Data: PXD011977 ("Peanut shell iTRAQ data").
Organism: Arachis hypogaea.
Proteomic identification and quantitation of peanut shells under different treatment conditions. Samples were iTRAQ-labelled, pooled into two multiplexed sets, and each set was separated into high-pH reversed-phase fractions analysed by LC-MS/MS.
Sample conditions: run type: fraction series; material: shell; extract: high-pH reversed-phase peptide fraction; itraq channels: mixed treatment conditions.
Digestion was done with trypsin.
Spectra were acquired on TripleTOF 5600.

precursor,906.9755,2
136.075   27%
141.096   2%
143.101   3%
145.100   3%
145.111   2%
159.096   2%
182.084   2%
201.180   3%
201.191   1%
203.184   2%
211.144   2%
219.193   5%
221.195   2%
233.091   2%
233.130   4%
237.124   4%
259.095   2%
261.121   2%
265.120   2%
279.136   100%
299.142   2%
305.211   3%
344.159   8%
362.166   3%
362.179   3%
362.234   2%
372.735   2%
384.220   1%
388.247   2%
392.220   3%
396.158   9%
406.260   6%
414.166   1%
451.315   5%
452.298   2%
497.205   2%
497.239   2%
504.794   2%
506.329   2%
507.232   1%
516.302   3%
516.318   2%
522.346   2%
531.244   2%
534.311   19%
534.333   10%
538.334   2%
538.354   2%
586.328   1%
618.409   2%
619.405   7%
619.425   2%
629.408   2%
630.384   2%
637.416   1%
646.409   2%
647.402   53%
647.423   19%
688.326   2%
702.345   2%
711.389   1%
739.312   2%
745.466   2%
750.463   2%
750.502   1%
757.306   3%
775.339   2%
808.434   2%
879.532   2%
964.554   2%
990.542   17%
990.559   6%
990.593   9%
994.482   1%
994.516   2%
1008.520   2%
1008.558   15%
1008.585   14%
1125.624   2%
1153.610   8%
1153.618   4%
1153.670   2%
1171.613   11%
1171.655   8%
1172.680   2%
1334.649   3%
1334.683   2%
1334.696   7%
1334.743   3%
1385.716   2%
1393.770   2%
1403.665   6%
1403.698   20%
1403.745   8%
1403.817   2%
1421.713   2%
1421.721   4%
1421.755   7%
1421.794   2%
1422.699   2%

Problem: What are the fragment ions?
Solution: y2 279.136 | b3 647.402 | Imm-Y 136.075 | b9-H2O 1403.698 | b2 534.311 | b6 1008.558 | b7 1171.613 | a3 619.405 | b8 1334.696 | b1 406.260 | b6-H2O 990.559 | int. YT-CO 237.124 | b9 1421.721 | b7-H2O 1153.618 | tag ion 305.211 | y3 392.220 | b2-H2O 516.302 | int. YT 265.120 | a2 506.329 | b3-NH3 630.384 | int. LP 211.144 | y1 182.084 | y2-H2O 261.121 | int. YYS 414.166

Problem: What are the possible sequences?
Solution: (+304.21)-TQLPYTYYSLPY
Confidence: firm, 99%

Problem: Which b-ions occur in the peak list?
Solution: b1, b2, b3, b6, b7, b8 and b9.